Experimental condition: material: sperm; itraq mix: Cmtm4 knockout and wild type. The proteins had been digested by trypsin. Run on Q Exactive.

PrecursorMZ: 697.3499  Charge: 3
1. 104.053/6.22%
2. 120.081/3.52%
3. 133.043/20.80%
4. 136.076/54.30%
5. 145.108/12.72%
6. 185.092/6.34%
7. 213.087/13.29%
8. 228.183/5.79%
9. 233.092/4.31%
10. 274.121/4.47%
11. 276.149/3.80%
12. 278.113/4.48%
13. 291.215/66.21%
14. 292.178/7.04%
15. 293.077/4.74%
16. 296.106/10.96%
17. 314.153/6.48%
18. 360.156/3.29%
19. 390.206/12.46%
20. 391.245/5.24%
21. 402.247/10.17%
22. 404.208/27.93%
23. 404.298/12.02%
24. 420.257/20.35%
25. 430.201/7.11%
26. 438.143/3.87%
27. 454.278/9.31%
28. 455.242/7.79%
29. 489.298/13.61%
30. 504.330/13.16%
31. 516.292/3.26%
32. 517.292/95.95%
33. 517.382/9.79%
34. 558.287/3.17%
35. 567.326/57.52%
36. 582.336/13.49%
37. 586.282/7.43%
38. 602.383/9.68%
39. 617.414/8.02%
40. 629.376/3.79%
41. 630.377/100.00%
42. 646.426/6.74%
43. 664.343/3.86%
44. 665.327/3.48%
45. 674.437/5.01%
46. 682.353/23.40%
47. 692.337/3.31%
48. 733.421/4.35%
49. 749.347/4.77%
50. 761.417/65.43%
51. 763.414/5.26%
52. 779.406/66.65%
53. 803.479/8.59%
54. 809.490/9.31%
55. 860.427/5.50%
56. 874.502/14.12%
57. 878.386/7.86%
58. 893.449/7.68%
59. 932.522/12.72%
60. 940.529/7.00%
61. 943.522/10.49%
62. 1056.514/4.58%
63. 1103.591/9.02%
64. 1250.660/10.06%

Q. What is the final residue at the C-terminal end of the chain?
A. Lysine, written K.

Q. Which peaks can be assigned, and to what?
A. 291.215 [y1 +K(+144.10)]; 420.257 [y2 +E]; 567.326 [y3 +F]; 682.353 [y4 +D]; 779.406 [y5 +P]; 390.206 [y5^2]; 893.449 [y6 +N]; 1056.514 [y7 +Y]; 276.149 [b1 +(+144.10)-M]; 404.208 [b2 +Q]; 517.292 [b3 +L]; 630.377 [b4 +I]; 761.417 [b5 +M]; 874.502 [b6 +L]; 402.247 [y2-18]; 664.343 [y4-18]; 489.298 [a3]; 602.383 [a4]; 733.421 [a5]; 185.092 [internal PD-28]; 213.087 [internal PD]; 274.121 [internal LC(+57.02)]; 278.113 [internal YN]; 360.156 [internal PDF]; 438.143 [internal C(+57.02)YN]; 104.053 [imm(M)]; 120.081 [imm(F)]; 133.043 [imm(C(cam))]; 136.076 [imm(Y)]; 145.108 [cleaved tag]

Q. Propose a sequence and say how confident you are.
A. (+144.10)-MQLIMLC(+57.02)YNPDFEK(+144.10) (confidence 0.99)

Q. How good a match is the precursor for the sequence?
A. m/z calculated: 697.3503. Resulting error: -0.5 ppm.

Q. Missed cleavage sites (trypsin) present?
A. It has none.

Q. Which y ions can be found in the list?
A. y1, y2, y3, y4, y5, y6 and y7.

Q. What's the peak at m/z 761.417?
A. The peak at m/z 761.417 is the ion b5, which here means the first 5 residues (MQLIM), charge 1+.